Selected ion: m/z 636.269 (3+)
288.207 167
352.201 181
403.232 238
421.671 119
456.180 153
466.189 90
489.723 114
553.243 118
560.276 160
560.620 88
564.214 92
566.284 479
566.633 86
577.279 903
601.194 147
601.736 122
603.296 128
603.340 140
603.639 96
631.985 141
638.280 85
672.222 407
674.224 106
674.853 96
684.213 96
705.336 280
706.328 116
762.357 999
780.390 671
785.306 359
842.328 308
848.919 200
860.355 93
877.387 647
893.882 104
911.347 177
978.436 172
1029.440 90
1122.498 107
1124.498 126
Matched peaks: 288.21: y2 +IR, 403.23: y3 +D, 577.28: y4 +C[+71.0371], 705.34: y5 +Q, 762.36: y6 +G, 877.39: y7 +N[+0.9840], 978.44: y8 +T, 489.72: y8^2, 1122.50: y10 +GS, 601.19: b4, 672.22: b5 +A, 785.31: b6 +L, 842.33: b7 +G, 421.67: b7^2, 601.74: b11^2, 860.36: y7-17, 553.24: y10-17^2, 911.35: b8-18, 456.18: b8-18^2, 564.21: b10-18^2
Best hit: C[+71.0371]DC[+71.0371]HALGSTN[+0.9840]GQC[+71.0371]DIR [0.99]
Theoretical neutral mass: 1905.7768 Da
Matched intensity: 64%
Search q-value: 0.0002
From protein: Laminin subunit gamma-1 (LAMC1, P11047)
Location: 935-950
Species: Homo sapiens

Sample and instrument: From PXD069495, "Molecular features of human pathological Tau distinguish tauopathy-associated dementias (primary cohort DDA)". The material is from Homo sapiens. Enzyme used for proteolysis: trypsin. These spectra were measured on timsTOF Pro.